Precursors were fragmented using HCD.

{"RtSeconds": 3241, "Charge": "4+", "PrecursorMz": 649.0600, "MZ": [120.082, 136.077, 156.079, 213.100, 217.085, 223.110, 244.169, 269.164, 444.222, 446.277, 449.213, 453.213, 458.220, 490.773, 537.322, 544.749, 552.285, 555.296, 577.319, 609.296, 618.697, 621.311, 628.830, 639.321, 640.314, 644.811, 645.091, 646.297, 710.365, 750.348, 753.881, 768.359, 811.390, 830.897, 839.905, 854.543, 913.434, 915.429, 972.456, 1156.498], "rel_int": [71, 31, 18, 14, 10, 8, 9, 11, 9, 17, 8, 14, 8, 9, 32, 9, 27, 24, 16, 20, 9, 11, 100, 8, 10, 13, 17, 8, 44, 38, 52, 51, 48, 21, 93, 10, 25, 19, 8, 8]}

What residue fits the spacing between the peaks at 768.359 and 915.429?
It works out to 147.070, which fits phenylalanine (F) (residue mass 147.068).

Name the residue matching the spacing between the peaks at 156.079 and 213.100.
Difference 57.021, in line with glycine (G) (residue mass 57.021).

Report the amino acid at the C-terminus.
Histidine, H.

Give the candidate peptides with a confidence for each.
SEHVVSEFGDSYFEELRQQLGH [almost certain]

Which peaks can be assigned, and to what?
120.08 [imm F] | 136.08 [imm Y] | 156.08 [y1] | 213.10 [y2] | 217.09 [b2] | 449.21 [b8-18^2] | 453.21 [b4] | 458.22 [b8^2] | 490.77 [y8^2] | 552.29 [b5] | 555.30 [y9^2] | 609.30 [y15^3] | 621.31 [b6-18] | 628.83 [y10^2] | 639.32 [b6] | 644.81 [precursor-17^4] | 710.37 [y11^2] | 750.35 [b7-18] | 753.88 [y12^2] | 768.36 [b7] | 811.39 [y13^2] | 830.90 [y14-18^2] | 839.91 [y14^2] | 913.43 [y15^2] | 915.43 [b8] | 972.46 [b9] | 1156.50 [b11-18]